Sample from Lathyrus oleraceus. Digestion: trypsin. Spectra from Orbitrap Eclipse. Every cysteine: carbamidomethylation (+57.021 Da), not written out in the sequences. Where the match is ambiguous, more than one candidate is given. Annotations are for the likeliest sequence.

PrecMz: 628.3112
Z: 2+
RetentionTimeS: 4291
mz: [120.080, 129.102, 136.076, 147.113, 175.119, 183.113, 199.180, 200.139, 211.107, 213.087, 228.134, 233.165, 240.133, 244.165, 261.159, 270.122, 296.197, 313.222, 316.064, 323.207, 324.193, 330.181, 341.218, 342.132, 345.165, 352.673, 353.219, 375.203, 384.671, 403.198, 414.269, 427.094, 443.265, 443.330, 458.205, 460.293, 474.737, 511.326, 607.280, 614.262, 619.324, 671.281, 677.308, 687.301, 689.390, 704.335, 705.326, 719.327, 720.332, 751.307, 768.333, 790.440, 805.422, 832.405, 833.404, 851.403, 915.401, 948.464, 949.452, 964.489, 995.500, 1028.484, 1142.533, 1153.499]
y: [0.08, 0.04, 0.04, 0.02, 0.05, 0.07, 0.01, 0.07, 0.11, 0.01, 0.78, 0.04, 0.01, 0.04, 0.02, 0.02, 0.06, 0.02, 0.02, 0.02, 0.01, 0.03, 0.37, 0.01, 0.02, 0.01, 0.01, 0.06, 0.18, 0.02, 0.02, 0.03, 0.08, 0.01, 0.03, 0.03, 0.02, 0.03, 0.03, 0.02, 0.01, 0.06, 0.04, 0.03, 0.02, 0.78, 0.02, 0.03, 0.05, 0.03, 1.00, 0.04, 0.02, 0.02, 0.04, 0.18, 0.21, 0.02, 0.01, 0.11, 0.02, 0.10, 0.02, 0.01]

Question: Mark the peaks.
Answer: 175.119 -> y1 +R, 614.262 -> y4 +YM[+15.9949]E, 671.281 -> y5 +G, 768.333 -> y6 +P, 384.671 -> y6 2+, 915.401 -> y7 +F, 458.205 -> y7 2+, 1028.484 -> y8 +L, 1142.533 -> y9 +N, 228.134 -> b2 +LN, 341.218 -> b3 +L, 805.422 -> b7, 607.280 -> y5-CH4SO, 704.335 -> y6-CH4SO, 751.307 -> y6-NH3, 352.673 -> y6-CH4SO 2+, 851.403 -> y7-CH4SO, 964.489 -> y8-CH4SO, 211.107 -> b2-NH3, 323.207 -> b3-H2O, 324.193 -> b3-NH3, 200.139 -> a2, 313.222 -> a3, 233.165 -> int(LF-CO), 261.159 -> int(LF), 375.203 -> int(NLF), 120.080 -> Imm-F, 136.076 -> Imm-Y

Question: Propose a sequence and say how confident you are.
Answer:
1. LNLFPGYM[+15.9949]ER - 0.99